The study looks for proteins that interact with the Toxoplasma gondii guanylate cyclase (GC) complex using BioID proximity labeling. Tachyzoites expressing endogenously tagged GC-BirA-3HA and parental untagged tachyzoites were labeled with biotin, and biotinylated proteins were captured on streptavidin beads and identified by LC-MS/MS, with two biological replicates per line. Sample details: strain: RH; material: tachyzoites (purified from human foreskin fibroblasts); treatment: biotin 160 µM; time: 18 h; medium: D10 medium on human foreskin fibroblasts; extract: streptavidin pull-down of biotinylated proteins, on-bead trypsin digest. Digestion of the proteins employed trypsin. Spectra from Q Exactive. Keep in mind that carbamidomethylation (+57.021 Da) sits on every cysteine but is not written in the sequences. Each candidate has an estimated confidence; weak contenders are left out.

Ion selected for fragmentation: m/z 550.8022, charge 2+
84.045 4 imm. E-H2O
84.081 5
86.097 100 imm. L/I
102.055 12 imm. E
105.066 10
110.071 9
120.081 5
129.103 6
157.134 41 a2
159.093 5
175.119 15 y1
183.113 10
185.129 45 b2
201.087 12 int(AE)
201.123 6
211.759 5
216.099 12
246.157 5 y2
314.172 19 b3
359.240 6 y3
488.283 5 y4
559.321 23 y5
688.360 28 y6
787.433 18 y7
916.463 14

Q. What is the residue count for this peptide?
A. Residues: 10.

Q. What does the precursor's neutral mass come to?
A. The expression (m/z − 1.00728) × 2 evaluates to 1099.590 Da.

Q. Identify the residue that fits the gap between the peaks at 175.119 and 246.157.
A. Taking the difference yields 71.038, in agreement with alanine (A), residue mass 71.037.

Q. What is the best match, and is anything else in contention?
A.
1. IAEVEAEIAR [0.99]

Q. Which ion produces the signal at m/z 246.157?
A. The ion at m/z 246.157 is y2, corresponding to the last 2 residues (AR), charge 1+.

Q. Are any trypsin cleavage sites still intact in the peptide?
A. The peptide contains none.

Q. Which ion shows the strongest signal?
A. At m/z 86.097 the ion is imm. L/I, which denotes the immonium ion of leucine or isoleucine.